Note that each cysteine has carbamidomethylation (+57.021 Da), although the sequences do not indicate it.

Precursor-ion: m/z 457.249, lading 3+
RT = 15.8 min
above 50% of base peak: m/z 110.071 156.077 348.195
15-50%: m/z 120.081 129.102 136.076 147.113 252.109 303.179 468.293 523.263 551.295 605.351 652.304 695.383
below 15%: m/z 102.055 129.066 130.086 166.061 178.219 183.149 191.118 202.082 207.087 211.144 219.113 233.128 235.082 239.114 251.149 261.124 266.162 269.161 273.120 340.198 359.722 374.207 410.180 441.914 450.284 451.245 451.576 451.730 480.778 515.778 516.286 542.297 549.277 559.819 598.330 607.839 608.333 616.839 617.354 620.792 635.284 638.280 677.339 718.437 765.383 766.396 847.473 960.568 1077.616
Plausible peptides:
1. HNSALEIHKAIH, probability 99%
Elemental formula: C60H96N20O17
Calculated mass: 1368.7262 Da
Matched intensity: 65%
Observed mass: 1368.725 Da
Cleavage: one end was not made by the enzyme
Peak identities: 102.055 [Imm-E]; 110.071 [Imm-H]; 156.077 [y1]; 202.082 [int. NS]; 235.082 [b2-NH3]; 251.149 [y2-H2O]; 252.109 [b2]; 266.162 [int. HK]; 269.161 [y2]; 273.120 [int. NSA]; 303.179 [y5++]; 340.198 [y3]; 359.722 [y6++]; 410.180 [b4]; 450.284 [y4-H2O]; 451.245 [precursor-H2O+++]; 451.576 [precursor-NH3+++]; 451.730 [b8++]; 468.293 [y4]; 480.778 [y8++]; 515.778 [b9++]; 516.286 [b9++ isotope]; 523.263 [b5]; 542.297 [b10-H2O++]; 551.295 [b10++]; 559.819 [y10++]; 605.351 [y5]; 607.839 [b11++]; 608.333 [y11-NH3++]; 616.839 [y11++]; 635.284 [b6-NH3]; 652.304 [b6]; 718.437 [y6]; 765.383 [b7]; 766.396 [b7 isotope]; 847.473 [y7]; 960.568 [y8]

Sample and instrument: Sample conditions: run type: standard; material: synthetic tryptic peptide pool. Recorded with HCD fragmentation (instrument: Orbitrap Fusion ETD). Source: synthetic peptides.